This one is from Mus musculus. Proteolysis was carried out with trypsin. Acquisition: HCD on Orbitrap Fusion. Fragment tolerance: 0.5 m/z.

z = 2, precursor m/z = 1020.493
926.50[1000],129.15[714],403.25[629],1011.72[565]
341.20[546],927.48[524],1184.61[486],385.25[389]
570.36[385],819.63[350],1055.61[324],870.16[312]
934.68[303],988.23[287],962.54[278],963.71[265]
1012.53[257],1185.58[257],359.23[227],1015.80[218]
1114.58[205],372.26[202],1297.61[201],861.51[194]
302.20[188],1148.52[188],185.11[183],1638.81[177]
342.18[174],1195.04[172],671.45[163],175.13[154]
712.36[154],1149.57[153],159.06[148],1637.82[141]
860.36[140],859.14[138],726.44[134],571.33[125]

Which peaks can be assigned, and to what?
175.13 (y1), 359.23 (y3), 570.36 (y5), 671.45 (y6), 926.50 (y9), 1055.61 (y10), 1184.61 (y11), 1297.61 (y12), 1637.82 (y15), 819.63 (y15++), 870.16 (y16++), 302.20 (b2), 403.25 (b3), 1114.58 (b9), 341.20 (y3-H2O), 385.25 (b3-H2O), 726.44 (b6-NH3), 1011.72 (p-H2O++), 571.33 (y5 isotope), 927.48 (y9 isotope), 1185.58 (y11 isotope), 1638.81 (y15 isotope)

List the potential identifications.
1. [Acetyl]-MKTPENLEEPSATPNPSR - 99%